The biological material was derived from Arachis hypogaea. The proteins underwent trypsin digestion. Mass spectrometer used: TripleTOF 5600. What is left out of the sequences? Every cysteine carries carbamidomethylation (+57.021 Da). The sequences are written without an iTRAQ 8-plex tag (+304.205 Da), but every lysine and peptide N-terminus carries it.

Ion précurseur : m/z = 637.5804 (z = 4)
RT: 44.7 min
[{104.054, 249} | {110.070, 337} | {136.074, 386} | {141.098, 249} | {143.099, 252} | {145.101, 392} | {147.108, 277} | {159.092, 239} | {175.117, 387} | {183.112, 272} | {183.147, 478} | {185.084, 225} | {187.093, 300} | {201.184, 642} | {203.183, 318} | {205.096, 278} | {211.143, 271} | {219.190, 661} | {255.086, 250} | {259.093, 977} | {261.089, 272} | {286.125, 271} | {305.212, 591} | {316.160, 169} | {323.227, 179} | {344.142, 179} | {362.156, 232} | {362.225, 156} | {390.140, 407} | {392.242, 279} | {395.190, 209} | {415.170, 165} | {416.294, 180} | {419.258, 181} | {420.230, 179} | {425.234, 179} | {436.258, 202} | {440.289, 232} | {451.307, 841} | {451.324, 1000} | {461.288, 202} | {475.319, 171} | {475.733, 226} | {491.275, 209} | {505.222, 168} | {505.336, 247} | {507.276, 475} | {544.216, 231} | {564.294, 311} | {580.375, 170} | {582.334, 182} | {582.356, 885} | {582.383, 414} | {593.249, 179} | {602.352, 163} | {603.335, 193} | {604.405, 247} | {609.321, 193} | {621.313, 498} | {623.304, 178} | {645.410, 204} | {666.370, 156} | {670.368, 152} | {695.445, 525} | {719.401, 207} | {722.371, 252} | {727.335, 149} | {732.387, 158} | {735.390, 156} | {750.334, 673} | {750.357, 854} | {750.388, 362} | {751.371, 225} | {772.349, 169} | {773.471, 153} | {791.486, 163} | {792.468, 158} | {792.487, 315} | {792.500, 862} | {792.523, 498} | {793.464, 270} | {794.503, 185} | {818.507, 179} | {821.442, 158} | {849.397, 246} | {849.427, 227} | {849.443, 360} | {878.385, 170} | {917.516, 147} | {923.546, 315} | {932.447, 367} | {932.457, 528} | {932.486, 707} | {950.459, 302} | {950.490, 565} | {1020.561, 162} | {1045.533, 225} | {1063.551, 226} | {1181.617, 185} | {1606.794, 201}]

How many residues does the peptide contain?
The peptide is 18 residues long.

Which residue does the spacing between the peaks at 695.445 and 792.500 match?
That is a gap of 97.055, so it matches proline (P) (residue mass 97.053).

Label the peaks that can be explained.
* 451.324 = y1 +K
* 582.356 = y2 +M
* 695.445 = y3 +L
* 792.500 = y4 +P
* 923.546 = y5 +M
* 1181.617 = y7 +EE
* 392.242 = b1 +S
* 507.276 = b2 +N(deam)
* 564.294 = b3 +G
* 621.313 = b4 +G
* 750.357 = b5 +E
* 849.427 = b6 +V
* 950.459 = b7 +T
* 1063.551 = b8 +I
* 932.457 = b7-H2O
* 1045.533 = b8-H2O
* 104.054 = imm(M)
* 305.212 = intact tag

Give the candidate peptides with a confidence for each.
1) SN(deam)GGEVTIATMEEMPLMK (99%)

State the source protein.
Allene oxide synthase (Ahy_A07g034371, A0A445CBQ5), residues 350 to 367.